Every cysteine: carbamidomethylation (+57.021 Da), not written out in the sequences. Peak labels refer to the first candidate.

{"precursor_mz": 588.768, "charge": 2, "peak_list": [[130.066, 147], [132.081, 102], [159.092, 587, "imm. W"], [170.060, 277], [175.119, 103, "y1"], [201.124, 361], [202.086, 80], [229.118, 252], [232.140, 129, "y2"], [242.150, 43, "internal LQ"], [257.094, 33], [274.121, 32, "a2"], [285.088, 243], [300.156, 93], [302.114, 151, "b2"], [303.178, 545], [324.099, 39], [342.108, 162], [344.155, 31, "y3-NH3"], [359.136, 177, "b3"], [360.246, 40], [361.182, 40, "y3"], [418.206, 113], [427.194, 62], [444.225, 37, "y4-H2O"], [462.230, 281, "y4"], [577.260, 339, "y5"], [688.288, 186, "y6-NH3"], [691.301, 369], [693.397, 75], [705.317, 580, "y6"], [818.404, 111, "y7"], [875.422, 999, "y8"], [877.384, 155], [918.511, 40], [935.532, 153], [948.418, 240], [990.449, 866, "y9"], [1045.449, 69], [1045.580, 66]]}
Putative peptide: WDGLQDTEGR (99%)
Modified residues: none
Molecular formula: C49H73N15O19
Calculated mass: 1175.5207 Da
Explained intensity: 56%
Bonds covered: 9 of 9
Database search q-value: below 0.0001
Taxon: Trichoplusia ni

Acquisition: Species in the dataset: Spodoptera frugiperda and Trichoplusia ni. The sample: strain: High Five; material: cells; extract: tryptic peptides, high pH reversed-phase prefractionated; method: MaxQuant Andromeda peak list, HCD FTMS. Peptides were produced with trypsin as the protease. Peaks come from MaxQuant's processed lists, in which most multiply charged fragments are given as 1+.